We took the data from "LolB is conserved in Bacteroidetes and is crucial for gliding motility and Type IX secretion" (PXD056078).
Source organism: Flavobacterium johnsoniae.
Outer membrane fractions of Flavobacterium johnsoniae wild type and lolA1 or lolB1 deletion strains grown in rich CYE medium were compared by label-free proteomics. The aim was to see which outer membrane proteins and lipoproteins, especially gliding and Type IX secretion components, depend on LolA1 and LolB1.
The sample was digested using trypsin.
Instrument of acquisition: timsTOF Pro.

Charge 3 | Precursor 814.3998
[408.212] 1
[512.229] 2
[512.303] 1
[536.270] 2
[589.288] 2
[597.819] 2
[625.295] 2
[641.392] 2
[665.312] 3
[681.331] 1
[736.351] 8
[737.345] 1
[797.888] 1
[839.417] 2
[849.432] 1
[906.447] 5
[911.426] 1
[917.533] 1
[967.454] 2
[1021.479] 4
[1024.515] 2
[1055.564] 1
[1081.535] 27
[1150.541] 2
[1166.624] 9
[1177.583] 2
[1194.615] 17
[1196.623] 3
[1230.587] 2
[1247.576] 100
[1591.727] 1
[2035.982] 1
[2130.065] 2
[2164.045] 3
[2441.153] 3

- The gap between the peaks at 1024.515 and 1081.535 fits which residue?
  Delta = 57.020; match: glycine (G) (residue mass 57.021).

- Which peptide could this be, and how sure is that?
  1) YNYNKLDIGIPEDGIAEQSSSK: 99%

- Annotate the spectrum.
  408.212 is y4 | 536.270 is y5 | 597.819 is b10^2 | 665.312 is y6 | 736.351 is y7 | 849.432 is y8 | 906.447 is y9 | 911.426 is b7 | 1021.479 is y10 | 1024.515 is b8 | 1081.535 is b9 | 1150.541 is y11 | 1166.624 is a10 | 1177.583 is b10-NH3 | 1194.615 is b10 | 1247.576 is y12